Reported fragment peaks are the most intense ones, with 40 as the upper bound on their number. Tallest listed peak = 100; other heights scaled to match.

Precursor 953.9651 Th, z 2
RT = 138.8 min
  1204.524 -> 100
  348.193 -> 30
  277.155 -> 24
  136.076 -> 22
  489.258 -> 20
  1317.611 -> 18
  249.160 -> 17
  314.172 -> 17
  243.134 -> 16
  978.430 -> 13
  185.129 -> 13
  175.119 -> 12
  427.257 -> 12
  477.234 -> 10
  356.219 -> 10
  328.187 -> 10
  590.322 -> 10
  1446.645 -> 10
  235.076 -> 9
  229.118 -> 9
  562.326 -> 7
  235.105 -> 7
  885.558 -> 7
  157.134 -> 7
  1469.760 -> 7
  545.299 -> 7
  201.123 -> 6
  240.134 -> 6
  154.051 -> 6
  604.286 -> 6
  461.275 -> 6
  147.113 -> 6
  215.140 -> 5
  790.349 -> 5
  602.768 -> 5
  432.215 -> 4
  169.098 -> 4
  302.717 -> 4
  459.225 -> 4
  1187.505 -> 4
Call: LYALELPESTGEDQWR (confidence 99%)
Calculated mass: 1905.9109 Da; Error: +2.5 ppm; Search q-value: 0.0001; Precursor neutral mass: 1905.916 Da
Labelled peaks: imm. Y (136.076); internal AL-CO (157.134); y1 (175.119); internal AL (185.129); internal LE-CO (215.140); internal LE (243.134); a2 (249.160); b2 (277.155); internal ALE (314.172); b3 (348.193); internal LEL (356.219); internal ALEL (427.257); b4 (461.275); internal YALE (477.234); y3 (489.258); a5 (562.326); b5 (590.322); y10++ (602.768); y4 (604.286); y6 (790.349); y8 (978.430); y10-NH3 (1187.505); y10 (1204.524); y11 (1317.611); y12 (1446.645)

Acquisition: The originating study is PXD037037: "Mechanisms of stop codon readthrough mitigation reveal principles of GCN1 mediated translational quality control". Organisms in this study: Caenorhabditis elegans and Homo sapiens. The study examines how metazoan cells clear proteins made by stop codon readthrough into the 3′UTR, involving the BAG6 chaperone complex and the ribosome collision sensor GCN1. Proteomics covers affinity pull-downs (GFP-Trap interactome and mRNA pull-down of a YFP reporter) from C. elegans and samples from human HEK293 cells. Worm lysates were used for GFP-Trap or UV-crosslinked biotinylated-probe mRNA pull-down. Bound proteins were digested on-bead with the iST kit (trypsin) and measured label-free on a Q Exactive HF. Digest: trypsin. Recorded with HCD fragmentation (instrument: Q Exactive HF).